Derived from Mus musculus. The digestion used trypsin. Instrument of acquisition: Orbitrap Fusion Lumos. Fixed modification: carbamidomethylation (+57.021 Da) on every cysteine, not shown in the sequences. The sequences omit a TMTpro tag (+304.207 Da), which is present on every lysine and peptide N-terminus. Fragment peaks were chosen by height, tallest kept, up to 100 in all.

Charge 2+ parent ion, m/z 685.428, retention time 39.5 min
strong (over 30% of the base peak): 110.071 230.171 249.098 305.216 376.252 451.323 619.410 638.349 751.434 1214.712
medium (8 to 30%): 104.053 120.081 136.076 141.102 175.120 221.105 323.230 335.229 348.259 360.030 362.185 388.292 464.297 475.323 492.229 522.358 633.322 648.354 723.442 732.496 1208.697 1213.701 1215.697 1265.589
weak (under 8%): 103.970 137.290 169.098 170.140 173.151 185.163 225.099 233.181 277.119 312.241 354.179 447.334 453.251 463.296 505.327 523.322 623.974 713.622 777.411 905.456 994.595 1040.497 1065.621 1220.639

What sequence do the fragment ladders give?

The uncharged mass of the precursor at m/z 685.428 (2+) is 1368.841 Da.

y fragments, read from the C-terminus, starting with one water and one proton (19.018):
y1 451.323: +432.305 = K(+304.21)
y2 522.358: +71.035 = A
y3 619.410: +97.052 = P
y4 732.496: +113.086 = L/I
y6 994.595: +262.099 = tentatively D + F, or M + M, order unknown
Final y -> MH+: 375.25 = A with the terminal +304.21

b ions read from the N-terminal end; the starting point is a proton (1.007):
b1 376.252: +375.245 = A with the terminal +304.21
b2 523.322: +147.070 = F
b3 638.349: +115.027 = D
b4 751.434: +113.085 = L/I
Gap between the last b ion and the whole peptide (MH+, less water): 600.40 = unidentified residues

AFDLPAK is the matched peptide, and its calculated mass is 1368.826 Da. Caveat: nothing in these steps tells L from I.

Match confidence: fairly high
Identified fragments: b3 at 638.349; y3 at 619.410; y1 at 451.323; b4 at 751.434; intact tag at 305.216; b1 at 376.252; immonium F at 120.081; y4 at 732.496; a1 at 348.259; y2 at 522.358; a4 at 723.442; b2 at 523.322; y2-NH3 at 505.327; y6 at 994.595